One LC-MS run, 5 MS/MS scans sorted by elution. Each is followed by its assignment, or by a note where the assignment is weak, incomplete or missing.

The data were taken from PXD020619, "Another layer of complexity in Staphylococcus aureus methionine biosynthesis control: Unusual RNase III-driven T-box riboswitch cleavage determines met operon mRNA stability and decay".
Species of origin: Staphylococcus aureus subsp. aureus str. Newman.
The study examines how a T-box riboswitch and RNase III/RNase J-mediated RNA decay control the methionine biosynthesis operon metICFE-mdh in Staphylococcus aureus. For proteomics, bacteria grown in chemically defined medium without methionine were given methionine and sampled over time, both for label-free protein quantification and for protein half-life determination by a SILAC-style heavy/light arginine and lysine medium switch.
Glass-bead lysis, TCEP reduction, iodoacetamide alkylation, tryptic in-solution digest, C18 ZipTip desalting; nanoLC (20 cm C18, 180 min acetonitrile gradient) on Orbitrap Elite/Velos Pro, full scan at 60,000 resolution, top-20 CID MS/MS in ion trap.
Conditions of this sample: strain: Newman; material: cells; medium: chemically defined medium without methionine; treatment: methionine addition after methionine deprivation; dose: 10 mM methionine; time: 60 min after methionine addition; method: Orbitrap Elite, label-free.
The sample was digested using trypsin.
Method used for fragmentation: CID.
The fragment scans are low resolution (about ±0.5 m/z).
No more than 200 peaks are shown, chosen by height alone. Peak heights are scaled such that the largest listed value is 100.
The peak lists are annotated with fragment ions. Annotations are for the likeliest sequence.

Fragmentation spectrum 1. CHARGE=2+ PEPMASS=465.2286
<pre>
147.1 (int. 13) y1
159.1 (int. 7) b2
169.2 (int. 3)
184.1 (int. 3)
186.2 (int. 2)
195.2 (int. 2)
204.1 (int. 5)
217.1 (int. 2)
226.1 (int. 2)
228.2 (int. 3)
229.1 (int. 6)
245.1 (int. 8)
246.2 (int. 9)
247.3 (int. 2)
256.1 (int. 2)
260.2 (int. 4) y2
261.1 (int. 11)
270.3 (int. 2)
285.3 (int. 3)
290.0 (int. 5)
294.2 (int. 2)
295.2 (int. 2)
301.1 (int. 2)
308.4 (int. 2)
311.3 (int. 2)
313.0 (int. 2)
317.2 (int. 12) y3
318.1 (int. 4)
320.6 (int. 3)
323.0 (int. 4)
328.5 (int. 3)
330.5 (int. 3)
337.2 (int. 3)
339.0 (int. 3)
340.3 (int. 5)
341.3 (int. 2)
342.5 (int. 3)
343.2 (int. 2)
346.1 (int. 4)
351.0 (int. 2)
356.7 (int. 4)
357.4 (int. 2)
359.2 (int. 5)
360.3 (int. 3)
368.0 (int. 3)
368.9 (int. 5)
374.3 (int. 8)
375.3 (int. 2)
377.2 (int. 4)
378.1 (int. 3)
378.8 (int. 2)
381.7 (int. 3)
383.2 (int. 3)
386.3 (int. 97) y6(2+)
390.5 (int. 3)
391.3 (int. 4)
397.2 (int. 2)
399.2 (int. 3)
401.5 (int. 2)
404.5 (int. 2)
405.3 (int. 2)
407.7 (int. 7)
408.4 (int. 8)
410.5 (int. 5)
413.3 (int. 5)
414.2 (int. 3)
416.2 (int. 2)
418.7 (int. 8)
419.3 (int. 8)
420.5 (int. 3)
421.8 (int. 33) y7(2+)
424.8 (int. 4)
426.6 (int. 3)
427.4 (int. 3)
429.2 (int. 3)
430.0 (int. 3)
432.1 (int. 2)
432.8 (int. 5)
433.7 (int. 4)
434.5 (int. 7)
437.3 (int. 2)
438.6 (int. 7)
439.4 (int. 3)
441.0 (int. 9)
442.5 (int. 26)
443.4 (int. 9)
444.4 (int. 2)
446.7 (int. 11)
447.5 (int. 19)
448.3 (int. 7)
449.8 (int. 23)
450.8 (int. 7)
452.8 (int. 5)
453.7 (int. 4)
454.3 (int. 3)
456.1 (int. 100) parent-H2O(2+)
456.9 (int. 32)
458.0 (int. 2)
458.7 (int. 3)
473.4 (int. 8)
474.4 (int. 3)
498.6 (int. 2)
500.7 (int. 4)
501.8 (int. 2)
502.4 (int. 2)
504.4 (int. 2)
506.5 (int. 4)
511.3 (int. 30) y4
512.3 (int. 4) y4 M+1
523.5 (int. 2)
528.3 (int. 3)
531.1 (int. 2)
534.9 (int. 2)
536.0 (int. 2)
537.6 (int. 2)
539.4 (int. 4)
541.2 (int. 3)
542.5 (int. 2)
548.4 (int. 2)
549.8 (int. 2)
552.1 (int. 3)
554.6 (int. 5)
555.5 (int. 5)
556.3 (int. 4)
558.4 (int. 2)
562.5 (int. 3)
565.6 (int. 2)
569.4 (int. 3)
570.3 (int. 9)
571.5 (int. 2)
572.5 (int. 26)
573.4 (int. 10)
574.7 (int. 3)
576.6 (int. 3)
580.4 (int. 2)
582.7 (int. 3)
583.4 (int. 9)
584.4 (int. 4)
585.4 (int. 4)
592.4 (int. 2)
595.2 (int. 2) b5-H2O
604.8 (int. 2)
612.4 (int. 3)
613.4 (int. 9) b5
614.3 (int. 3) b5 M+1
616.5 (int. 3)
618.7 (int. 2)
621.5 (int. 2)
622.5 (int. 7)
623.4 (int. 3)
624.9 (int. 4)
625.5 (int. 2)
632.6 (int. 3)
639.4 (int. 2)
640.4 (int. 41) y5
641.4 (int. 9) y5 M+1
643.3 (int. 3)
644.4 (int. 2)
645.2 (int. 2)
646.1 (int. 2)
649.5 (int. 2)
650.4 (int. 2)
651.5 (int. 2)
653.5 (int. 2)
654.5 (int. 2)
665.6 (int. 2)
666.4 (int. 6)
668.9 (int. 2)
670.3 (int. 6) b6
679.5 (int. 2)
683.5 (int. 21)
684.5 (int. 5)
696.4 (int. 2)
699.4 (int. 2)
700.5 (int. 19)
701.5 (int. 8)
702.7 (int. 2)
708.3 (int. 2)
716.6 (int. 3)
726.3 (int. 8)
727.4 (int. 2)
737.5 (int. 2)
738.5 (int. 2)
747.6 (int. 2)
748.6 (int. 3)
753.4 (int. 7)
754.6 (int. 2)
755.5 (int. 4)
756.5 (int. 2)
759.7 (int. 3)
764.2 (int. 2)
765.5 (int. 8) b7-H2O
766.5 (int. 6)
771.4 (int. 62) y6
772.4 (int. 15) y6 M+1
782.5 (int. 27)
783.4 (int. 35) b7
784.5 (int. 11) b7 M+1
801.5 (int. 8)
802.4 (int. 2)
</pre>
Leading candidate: SAMEH[Carbamidomethyl]GLK
How sure: 70%

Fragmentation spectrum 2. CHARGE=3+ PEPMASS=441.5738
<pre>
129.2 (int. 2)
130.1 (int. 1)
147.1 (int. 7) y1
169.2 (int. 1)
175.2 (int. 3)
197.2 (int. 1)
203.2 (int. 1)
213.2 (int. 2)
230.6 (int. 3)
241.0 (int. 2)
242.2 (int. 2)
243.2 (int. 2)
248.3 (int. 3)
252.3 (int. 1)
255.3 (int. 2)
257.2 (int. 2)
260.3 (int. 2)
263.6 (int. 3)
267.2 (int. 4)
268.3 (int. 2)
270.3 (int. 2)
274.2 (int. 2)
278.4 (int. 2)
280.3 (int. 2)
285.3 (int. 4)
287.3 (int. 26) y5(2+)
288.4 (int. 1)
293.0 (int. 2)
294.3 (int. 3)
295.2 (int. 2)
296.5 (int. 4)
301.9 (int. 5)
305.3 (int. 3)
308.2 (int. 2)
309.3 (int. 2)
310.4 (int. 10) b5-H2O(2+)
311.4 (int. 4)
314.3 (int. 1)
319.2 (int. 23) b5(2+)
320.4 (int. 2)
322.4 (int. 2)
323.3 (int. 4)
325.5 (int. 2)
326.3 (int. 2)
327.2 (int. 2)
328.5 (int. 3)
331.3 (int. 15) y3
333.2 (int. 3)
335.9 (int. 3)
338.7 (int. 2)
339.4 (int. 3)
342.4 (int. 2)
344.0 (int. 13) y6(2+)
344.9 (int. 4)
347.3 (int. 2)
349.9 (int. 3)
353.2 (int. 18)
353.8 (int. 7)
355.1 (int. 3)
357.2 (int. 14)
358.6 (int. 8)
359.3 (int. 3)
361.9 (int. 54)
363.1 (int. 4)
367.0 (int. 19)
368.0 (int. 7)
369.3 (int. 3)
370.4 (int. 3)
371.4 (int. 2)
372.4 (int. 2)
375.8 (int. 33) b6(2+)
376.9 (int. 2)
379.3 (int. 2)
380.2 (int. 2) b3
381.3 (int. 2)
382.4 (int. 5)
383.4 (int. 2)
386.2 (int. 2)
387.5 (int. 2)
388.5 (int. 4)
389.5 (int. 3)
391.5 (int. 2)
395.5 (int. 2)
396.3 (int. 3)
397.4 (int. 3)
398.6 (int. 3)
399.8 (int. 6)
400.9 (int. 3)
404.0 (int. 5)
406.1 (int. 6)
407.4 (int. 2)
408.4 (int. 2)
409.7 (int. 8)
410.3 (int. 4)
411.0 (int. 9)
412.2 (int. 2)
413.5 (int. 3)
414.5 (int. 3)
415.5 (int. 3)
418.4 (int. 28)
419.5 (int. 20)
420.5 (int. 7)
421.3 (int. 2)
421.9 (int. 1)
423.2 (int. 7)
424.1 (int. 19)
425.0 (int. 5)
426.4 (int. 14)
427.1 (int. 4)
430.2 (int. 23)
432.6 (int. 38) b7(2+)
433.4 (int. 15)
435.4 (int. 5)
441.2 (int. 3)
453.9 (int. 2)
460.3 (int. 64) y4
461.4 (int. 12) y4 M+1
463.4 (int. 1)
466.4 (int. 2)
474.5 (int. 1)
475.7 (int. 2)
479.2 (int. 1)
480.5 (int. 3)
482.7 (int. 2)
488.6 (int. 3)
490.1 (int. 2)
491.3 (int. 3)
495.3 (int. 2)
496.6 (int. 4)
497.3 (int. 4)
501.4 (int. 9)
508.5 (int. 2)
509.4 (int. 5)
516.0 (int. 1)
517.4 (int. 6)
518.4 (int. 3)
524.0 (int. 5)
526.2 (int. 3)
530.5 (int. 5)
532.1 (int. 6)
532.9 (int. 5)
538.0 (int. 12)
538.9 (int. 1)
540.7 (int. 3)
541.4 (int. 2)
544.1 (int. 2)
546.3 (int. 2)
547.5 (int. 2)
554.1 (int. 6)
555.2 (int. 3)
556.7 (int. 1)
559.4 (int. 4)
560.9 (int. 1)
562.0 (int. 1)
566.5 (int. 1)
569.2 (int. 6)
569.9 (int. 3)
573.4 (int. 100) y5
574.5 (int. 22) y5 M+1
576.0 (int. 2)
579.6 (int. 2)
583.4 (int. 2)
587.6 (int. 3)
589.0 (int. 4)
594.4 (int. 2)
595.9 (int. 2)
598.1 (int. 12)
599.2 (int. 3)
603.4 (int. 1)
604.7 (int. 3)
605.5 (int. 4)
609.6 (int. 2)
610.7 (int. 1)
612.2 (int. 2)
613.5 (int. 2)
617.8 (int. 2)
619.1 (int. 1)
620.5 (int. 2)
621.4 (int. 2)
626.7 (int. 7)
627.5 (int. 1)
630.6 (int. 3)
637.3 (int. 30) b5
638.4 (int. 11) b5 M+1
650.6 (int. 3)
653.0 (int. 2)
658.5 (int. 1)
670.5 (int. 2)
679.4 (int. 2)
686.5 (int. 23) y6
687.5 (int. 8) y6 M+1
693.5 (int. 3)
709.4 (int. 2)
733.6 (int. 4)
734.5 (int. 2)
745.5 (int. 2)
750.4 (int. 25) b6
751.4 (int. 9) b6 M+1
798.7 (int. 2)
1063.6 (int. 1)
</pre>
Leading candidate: ANH[Carbamidomethyl]EQIIEAIK
How sure: 40%
Could also be: ANHE[Carbamidomethyl]QIIEAIK (20%); [Carbamidomethyl]-ANHEQIIEAIK (15%)
The doubt is over which residue is modified.

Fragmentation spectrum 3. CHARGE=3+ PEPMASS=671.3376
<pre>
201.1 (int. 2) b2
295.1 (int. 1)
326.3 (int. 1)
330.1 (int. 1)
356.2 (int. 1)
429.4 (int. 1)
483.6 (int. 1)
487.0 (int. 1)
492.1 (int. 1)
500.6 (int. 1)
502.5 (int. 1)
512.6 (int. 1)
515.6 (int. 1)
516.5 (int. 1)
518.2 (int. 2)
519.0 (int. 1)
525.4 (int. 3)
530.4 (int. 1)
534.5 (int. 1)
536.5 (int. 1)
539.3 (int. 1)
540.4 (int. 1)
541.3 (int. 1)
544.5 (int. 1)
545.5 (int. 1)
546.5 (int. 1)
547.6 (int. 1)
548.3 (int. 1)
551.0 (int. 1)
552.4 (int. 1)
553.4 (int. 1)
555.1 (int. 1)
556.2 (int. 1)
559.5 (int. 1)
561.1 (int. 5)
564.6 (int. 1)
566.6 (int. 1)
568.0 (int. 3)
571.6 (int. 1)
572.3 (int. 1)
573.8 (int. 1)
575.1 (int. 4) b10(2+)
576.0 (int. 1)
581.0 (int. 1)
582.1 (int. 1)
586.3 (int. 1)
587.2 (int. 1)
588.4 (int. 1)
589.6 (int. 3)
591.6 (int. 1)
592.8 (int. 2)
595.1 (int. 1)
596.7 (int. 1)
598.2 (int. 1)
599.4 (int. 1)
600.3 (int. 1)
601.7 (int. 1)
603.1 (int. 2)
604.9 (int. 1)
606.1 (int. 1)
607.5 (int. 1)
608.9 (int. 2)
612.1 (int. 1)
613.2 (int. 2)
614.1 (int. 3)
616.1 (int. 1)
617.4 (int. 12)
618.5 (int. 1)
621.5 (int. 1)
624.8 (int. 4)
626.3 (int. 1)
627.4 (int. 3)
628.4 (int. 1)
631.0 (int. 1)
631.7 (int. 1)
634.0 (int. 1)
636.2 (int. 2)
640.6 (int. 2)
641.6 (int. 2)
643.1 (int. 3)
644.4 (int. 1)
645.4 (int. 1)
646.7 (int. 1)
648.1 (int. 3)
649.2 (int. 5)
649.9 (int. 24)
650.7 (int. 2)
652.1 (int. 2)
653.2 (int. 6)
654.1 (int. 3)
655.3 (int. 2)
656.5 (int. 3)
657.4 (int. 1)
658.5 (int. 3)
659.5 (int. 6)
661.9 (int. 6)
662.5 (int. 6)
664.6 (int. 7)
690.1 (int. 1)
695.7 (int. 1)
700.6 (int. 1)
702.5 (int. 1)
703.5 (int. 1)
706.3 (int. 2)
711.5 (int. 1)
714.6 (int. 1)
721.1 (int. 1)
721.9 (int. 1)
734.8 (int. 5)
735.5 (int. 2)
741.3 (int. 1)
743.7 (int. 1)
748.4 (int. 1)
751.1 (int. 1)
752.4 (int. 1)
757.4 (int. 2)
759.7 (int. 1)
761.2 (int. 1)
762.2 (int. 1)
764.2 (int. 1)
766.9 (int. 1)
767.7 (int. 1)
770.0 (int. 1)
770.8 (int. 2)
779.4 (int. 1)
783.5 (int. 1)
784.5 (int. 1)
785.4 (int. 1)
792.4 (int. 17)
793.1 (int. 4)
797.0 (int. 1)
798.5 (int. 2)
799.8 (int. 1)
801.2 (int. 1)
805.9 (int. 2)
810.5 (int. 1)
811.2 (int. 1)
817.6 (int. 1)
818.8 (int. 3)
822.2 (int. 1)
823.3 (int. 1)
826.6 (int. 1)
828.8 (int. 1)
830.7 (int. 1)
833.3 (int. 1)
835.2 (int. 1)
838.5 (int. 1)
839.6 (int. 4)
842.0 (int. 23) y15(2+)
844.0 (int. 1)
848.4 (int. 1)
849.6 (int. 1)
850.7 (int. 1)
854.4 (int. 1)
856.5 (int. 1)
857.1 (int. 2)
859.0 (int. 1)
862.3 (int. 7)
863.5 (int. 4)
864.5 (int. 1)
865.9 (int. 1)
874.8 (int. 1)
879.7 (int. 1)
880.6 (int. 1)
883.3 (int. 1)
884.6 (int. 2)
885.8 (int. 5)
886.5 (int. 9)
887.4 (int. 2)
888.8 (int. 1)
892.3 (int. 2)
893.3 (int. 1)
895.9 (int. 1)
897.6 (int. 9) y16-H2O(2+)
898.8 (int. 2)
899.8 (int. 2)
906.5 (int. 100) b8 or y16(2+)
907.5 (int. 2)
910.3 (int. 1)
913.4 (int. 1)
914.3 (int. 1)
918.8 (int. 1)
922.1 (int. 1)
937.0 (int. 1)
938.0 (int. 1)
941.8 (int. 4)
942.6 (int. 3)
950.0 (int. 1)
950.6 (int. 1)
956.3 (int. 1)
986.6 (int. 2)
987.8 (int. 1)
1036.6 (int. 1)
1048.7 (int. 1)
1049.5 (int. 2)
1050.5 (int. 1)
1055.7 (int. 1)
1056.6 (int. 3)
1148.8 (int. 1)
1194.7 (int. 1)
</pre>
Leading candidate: TVKYNQN[Deamidated]GELTMDGISLK
How sure: 20%
Could also be: TVKYN[Deamidated]QNGELTMDGISLK (5%)
The doubt is over which residue is modified.

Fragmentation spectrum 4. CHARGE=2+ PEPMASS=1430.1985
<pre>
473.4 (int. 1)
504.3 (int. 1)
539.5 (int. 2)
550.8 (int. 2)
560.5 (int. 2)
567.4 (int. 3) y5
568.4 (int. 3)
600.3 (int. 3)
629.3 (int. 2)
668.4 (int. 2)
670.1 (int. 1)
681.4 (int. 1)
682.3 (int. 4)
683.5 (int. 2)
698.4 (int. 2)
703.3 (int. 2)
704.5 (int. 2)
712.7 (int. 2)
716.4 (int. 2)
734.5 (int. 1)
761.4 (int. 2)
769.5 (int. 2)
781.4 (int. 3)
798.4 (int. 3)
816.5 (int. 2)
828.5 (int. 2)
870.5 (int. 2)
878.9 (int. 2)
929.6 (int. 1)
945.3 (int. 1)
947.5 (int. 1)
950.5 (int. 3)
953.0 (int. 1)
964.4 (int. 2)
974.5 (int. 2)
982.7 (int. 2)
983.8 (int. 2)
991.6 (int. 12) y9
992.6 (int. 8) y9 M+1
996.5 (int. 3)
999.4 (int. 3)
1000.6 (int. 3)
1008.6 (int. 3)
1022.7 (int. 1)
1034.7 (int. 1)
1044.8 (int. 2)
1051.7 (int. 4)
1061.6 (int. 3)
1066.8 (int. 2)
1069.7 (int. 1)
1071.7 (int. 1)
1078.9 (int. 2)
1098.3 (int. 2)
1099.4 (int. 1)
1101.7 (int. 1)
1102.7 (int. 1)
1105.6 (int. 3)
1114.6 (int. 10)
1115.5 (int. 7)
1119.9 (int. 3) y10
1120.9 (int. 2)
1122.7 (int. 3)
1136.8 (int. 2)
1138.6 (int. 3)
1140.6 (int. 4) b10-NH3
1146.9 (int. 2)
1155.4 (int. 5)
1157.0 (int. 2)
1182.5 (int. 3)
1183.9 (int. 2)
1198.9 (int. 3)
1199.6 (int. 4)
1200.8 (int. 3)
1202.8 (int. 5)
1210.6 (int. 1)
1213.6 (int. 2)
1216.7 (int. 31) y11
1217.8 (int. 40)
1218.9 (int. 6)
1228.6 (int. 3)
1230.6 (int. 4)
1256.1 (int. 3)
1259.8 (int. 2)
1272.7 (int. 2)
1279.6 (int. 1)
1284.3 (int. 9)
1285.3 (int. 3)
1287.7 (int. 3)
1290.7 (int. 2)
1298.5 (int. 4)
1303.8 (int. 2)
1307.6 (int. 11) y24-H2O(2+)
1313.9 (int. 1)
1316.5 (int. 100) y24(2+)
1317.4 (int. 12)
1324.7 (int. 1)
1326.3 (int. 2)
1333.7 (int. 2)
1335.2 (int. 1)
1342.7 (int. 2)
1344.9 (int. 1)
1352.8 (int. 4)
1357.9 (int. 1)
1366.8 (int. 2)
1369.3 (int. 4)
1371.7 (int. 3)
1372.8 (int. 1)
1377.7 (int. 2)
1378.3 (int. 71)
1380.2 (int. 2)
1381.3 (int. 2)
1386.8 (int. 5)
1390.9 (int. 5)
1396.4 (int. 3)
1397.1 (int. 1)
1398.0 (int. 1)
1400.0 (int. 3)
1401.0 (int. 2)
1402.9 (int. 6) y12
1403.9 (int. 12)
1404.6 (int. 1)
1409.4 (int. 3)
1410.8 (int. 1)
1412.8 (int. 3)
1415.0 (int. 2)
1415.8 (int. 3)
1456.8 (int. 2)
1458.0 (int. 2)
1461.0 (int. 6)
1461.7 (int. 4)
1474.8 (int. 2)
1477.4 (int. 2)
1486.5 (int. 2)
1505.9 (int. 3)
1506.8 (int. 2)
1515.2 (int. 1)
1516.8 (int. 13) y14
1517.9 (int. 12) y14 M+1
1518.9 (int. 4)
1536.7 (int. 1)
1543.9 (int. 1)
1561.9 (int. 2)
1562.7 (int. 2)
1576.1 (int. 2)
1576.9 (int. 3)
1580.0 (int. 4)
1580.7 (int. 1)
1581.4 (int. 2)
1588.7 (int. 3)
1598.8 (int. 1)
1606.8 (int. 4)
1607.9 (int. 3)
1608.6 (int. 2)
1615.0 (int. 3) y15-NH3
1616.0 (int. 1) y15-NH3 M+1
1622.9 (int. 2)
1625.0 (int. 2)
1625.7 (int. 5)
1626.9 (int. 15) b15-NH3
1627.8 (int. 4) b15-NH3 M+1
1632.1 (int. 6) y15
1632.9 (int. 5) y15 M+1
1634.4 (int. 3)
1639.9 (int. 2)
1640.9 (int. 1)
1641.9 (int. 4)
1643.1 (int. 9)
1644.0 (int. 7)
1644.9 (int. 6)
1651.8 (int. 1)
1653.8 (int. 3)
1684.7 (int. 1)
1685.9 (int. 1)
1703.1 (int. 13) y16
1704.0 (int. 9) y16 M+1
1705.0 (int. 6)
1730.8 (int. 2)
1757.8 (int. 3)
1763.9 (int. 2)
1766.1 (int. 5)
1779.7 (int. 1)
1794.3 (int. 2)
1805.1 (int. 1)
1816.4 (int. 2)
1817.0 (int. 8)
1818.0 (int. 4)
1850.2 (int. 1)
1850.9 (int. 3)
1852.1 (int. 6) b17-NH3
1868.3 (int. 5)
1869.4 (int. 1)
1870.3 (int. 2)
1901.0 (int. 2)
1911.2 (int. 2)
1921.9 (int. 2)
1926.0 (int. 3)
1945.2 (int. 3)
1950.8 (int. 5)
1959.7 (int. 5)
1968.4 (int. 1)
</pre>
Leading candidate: EVPQN[Deamidated]M[Oxidation]LSQLADGGWPQPIVDAYGEK
How sure: 40%
Could also be: EVPQNM[Oxidation]LSQ[Deamidated]LADGGWPQPIVDAYGEK (20%); EVPQ[Deamidated]NM[Oxidation]LSQLADGGWPQPIVDAYGEK (20%); EVPQNM[Oxidation]LSQLADGGWPQ[Deamidated]PIVDAYGEK (5%)

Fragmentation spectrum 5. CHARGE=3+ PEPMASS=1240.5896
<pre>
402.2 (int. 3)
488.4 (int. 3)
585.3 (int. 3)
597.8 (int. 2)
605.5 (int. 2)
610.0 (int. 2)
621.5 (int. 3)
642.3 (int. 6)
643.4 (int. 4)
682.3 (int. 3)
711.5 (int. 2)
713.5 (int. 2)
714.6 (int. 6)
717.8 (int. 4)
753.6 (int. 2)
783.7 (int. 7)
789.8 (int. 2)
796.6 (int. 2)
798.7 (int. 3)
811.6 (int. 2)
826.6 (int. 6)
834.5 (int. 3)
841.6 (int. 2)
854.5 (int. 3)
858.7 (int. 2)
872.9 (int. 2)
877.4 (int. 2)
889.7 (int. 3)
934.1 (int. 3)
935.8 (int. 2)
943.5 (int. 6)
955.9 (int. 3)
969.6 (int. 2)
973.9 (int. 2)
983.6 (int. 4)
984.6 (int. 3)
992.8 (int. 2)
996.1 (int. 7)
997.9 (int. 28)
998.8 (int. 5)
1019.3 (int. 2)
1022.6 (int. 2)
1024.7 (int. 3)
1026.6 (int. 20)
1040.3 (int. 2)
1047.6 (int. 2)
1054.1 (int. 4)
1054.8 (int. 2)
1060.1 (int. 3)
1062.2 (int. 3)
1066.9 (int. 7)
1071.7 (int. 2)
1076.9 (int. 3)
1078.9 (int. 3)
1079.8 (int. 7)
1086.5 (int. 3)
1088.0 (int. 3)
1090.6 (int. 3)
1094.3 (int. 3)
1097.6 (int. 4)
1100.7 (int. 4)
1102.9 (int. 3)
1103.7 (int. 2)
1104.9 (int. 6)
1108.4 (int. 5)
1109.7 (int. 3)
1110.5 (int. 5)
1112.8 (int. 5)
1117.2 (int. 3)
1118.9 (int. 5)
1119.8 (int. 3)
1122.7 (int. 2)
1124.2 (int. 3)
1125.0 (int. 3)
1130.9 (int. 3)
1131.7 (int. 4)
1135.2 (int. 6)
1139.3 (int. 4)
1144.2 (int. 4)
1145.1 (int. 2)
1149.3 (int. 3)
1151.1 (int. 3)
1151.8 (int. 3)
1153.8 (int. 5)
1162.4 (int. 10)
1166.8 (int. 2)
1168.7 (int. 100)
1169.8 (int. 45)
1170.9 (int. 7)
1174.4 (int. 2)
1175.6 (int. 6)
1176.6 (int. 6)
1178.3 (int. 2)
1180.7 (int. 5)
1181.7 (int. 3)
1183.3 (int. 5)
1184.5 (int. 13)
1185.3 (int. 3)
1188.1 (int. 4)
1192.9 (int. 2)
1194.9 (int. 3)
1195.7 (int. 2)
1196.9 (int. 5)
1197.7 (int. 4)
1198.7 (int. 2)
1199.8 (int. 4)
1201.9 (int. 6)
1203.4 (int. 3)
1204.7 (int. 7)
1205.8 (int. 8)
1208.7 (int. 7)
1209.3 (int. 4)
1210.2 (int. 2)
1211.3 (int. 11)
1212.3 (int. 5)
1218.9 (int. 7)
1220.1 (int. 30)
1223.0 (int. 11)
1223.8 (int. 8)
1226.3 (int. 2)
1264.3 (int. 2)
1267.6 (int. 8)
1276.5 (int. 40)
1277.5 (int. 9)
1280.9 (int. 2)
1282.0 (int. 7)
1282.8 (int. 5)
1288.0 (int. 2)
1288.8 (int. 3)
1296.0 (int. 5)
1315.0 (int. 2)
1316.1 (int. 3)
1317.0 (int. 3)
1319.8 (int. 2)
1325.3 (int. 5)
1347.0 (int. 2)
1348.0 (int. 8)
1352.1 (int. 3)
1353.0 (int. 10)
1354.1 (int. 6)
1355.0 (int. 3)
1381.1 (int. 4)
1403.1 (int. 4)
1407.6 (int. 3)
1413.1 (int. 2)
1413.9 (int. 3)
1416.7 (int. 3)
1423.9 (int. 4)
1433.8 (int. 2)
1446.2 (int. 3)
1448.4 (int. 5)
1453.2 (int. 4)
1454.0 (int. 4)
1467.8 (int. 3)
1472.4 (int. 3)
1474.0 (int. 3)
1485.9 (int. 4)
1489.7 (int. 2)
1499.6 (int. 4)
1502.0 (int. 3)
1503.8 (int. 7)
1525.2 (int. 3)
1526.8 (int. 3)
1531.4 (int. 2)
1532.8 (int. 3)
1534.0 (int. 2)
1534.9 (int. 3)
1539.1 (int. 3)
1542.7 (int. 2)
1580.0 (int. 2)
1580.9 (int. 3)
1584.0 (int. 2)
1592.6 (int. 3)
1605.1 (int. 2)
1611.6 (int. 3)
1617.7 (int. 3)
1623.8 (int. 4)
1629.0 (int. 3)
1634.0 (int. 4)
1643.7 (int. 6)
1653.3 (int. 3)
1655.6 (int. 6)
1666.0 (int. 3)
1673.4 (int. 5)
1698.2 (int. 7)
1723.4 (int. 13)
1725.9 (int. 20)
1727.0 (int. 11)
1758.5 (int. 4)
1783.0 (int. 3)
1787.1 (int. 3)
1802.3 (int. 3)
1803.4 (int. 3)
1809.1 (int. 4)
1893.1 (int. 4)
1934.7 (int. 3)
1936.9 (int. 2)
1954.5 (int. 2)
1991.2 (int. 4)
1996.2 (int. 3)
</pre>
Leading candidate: unknown